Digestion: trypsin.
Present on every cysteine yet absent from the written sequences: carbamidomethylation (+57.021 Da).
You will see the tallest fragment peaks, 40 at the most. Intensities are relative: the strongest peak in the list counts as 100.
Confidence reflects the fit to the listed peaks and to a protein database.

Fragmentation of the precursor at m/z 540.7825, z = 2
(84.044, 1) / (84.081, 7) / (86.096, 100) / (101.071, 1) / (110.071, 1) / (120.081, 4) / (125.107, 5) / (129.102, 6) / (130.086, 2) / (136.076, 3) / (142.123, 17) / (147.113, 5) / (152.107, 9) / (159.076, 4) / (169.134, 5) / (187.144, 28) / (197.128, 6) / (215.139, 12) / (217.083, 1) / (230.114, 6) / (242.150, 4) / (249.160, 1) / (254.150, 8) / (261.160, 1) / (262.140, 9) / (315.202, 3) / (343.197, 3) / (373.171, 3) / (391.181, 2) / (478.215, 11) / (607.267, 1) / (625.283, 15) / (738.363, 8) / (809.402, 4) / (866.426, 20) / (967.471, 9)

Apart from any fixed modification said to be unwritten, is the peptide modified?
No, nothing to report.

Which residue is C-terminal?
The residue is lysine (K).

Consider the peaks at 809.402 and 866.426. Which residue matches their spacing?
The interval measures 57.024 and matches glycine (G), residue mass 57.021.

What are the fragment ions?
y1 +K	147.113
y2 +D	262.140
y3 +E	391.181
y4 +S	478.215
y5 +F	625.283
y6 +L	738.363
y7 +A	809.402
y8 +G	866.426
y9 +T	967.471
b2 +LT	215.139
b4 +GA	343.197
y1-H2O	129.102
y1-NH3	130.086
y3-H2O	373.171
y5-H2O	607.267
b2-H2O	197.128
b3-H2O	254.150
a2	187.144
a4	315.202
internal-TG	159.076
internal-SE	217.083
internal-TGA	230.114
internal-GAL	242.150
internal-LF	261.160
imm(E-H2O)	84.044
imm(K-NH3)	84.081
imm(L/I)	86.096
imm(F)	120.081

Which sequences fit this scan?
LTGALFSEDK
Reliability: 0.99
Runners-up: -

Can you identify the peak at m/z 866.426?
Ion: y8. m/z: 866.426. Corresponds to the last 8 residues (GALFSEDK), charge 1+.

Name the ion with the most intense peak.
The signal at m/z 86.096 is annotated imm(L/I): the immonium ion of leucine or isoleucine.

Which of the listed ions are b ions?
b2 and b4.